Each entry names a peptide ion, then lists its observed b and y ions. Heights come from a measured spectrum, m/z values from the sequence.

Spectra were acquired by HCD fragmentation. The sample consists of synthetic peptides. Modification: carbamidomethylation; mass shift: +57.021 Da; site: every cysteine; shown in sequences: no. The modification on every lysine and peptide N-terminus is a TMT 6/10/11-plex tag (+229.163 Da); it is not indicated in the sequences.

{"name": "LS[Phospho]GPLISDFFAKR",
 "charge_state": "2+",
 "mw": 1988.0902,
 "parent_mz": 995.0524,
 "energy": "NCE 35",
 "productMz": [175.119, 343.254, 510.253, 532.377, 550.309, 567.274, 603.414, 711.919, 740.430, 750.482, 777.411, 823.929, 890.495, 897.551, 907.997, 977.527, 1012.578, 1092.554, 1099.610, 1212.694, 1325.778, 1422.831, 1479.852],
 "y": [38, 68, 15, 7, 2, 6, 9, 5, 26, 8, 5, 3, 9, 100, 3, 6, 21, 9, 32, 12, 3, 14, 33],
 "label": ["y1", "b1", "b2", "y2", "y7²⁺", "b3", "y3", "y10²⁺", "y11²⁺", "y4", "b5", "y12²⁺", "b6", "y5", "b12²⁺", "b7", "y6", "b8", "y7", "y8", "y9", "y10", "y11"]}

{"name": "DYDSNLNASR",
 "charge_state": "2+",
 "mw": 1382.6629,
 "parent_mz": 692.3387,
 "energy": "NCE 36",
 "productMz": [175.119, 262.151, 333.188, 345.197, 447.231, 508.260, 560.315, 623.287, 674.358, 710.319, 761.390, 824.362, 876.417, 937.446, 1039.480, 1051.489, 1122.526, 1209.558],
 "y": [44, 4, 8, 43, 8, 10, 5, 87, 8, 17, 100, 65, 13, 27, 56, 26, 12, 17],
 "label": ["y1", "y2", "y3", "b1", "y4", "b2", "y5", "b3", "y6", "b4", "y7", "b5", "y8", "b6", "y9", "b7", "b8", "b9"]}

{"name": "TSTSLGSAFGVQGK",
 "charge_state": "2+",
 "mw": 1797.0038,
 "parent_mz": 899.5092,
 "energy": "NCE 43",
 "productMz": [331.218, 376.276, 418.250, 433.297, 519.298, 561.356, 606.330, 660.424, 717.446, 719.414, 776.435, 863.467, 864.514, 934.504, 935.551, 1022.583, 1079.605, 1081.573, 1138.594, 1192.689, 1237.663, 1279.721],
 "y": [90, 55, 71, 100, 59, 61, 85, 13, 30, 26, 34, 42, 22, 25, 11, 5, 8, 11, 15, 3, 3, 2],
 "label": ["b1", "y1", "b2", "y2", "b3", "y3", "b4", "y4", "y5", "b5", "b6", "b7", "y6", "b8", "y7", "y8", "y9", "b9", "b10", "y10", "b11", "y11"]}

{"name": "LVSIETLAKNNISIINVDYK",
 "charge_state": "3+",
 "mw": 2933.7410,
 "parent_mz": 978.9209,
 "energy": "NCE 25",
 "productMz": [343.254, 376.276, 442.323, 539.339, 654.366, 707.458, 753.434, 764.479, 771.481, 821.501, 867.477, 878.043, 921.559, 940.056, 975.575, 1034.643, 1056.650, 1082.641, 1091.664, 1093.646, 1141.198, 1147.162, 1180.677, 1198.712, 1247.220, 1293.762, 1296.754],
 "y": [16, 25, 15, 85, 18, 24, 12, 10, 11, 23, 18, 57, 22, 12, 10, 45, 9, 17, 15, 12, 33, 18, 29, 100, 27, 10, 29],
 "label": ["b1", "y1", "b2", "y2", "y3", "b9²⁺", "y4", "b10²⁺", "b5", "b11²⁺", "y5", "b12²⁺", "b13²⁺", "y12²⁺", "y13²⁺", "b15²⁺", "b8", "y15²⁺", "b16²⁺", "y7", "b17²⁺", "y16²⁺", "y8", "b18²⁺", "y18²⁺", "y9", "y19²⁺"]}

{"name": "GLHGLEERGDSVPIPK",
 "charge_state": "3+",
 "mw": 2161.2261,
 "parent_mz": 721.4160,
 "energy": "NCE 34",
 "productMz": [237.168, 287.192, 342.236, 376.276, 400.276, 418.745, 473.328, 483.266, 537.335, 561.317, 586.413, 589.828, 594.356, 599.361, 647.341, 663.883, 683.465, 690.857, 707.440, 740.391, 782.534, 788.918, 813.457, 836.483, 845.460, 869.566, 881.986, 938.528, 965.525, 1041.614],
 "y": [3, 6, 2, 11, 13, 2, 100, 3, 9, 9, 4, 2, 2, 24, 69, 36, 41, 13, 6, 24, 4, 13, 12, 12, 20, 17, 13, 2, 3, 3],
 "label": ["y2²⁺", "b1", "y4²⁺", "y1", "b2", "b6²⁺", "y2", "b7²⁺", "b3", "b8²⁺", "y3", "b9²⁺", "b4", "y9²⁺", "b10²⁺", "y10²⁺", "y4", "b11²⁺", "b5", "b12²⁺", "y5", "b13²⁺", "y13²⁺", "b6", "b14²⁺", "y6", "y14²⁺", "y15²⁺", "b7", "y8"]}

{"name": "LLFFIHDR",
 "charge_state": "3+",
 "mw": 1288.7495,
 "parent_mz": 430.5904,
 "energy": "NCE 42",
 "productMz": [175.119, 214.106, 270.648, 290.146, 343.254, 427.205, 456.338, 540.289, 603.407, 687.357, 750.475, 834.426],
 "y": [62, 23, 2, 21, 99, 43, 100, 17, 37, 6, 4, 1],
 "label": ["y1", "y3²⁺", "y4²⁺", "y2", "b1", "y3", "b2", "y4", "b3", "y5", "b4", "y6"]}

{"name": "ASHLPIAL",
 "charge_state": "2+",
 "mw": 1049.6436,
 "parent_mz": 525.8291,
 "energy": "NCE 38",
 "productMz": [132.102, 203.139, 301.207, 316.223, 319.695, 368.221, 388.239, 413.276, 424.763, 460.282, 525.298, 638.382],
 "y": [3, 6, 4, 2, 56, 36, 11, 17, 17, 5, 100, 90],
 "label": ["y1", "y2", "b1", "y3", "b4²⁺", "b5²⁺", "b2", "y4", "b6²⁺", "b7²⁺", "b3", "b4"]}

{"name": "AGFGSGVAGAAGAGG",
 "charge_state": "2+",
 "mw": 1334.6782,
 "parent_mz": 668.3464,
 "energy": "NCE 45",
 "productMz": [133.061, 204.098, 261.119, 301.207, 358.229, 505.297, 562.319, 649.351, 706.372, 805.441, 876.478, 933.499, 1004.536],
 "y": [16, 4, 2, 9, 9, 14, 12, 15, 100, 29, 8, 14, 2],
 "label": ["y2", "y3", "y4", "b1", "b2", "b3", "b4", "b5", "b6", "b7", "b8", "b9", "b10"]}